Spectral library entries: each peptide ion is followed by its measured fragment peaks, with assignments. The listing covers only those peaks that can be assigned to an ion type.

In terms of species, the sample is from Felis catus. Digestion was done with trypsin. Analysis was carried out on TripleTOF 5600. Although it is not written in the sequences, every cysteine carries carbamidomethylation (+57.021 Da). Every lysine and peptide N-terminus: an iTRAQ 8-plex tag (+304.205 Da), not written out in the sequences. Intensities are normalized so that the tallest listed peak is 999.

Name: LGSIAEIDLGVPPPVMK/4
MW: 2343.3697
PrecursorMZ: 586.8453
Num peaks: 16
286.14 159 DLG internal
294.19 223 VPP internal
418.30 246 b1
438.28 219 y5++
451.33 272 y1
475.31 328 b2
544.34 208 b3-H2O
562.36 417 b3
582.35 758 y2
657.42 207 b4-H2O
675.44 318 b4
746.46 696 b5
778.49 194 y4
875.52 999 b6
972.57 159 y6
1103.65 207 b8
Assignment confidence: 99%

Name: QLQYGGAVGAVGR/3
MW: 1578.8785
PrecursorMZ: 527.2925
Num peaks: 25
136.08 378 Imm-Y
157.10 67 VG internal
158.09 124 y1-NH3
175.12 213 y1
186.09 52 GGA internal
215.12 105 y2-NH3
242.15 55 LQ internal
278.12 100 YGG internal
314.18 92 y3-NH3
331.21 67 y3
385.22 53 y4-NH3
402.24 78 y4
405.28 95 a1
433.27 999 b1
459.27 631 y5
518.36 88 a2
546.35 371 b2
558.35 151 y6
629.38 62 y7
674.42 240 b3
686.40 124 y8
743.41 480 y9
906.47 230 y10
951.54 52 b6
1022.56 60 b7
Assignment confidence: 90%

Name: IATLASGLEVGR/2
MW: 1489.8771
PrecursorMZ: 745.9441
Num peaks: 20
175.12 72 y1
305.21 119 cleaved tag
331.21 121 y3
390.30 74 a1
418.29 405 b1
489.33 129 b2
572.37 45 b3-H2O
590.38 79 b3
630.36 63 y6
703.46 53 b4
717.39 80 y7
736.94 30 precursor-H2O++
774.50 58 b5
788.43 177 y8
901.52 138 y9
918.56 40 b7
1002.56 270 y10
1055.60 44 y11-H2O
1073.60 999 y11
1160.68 50 b9
Assignment confidence: 99%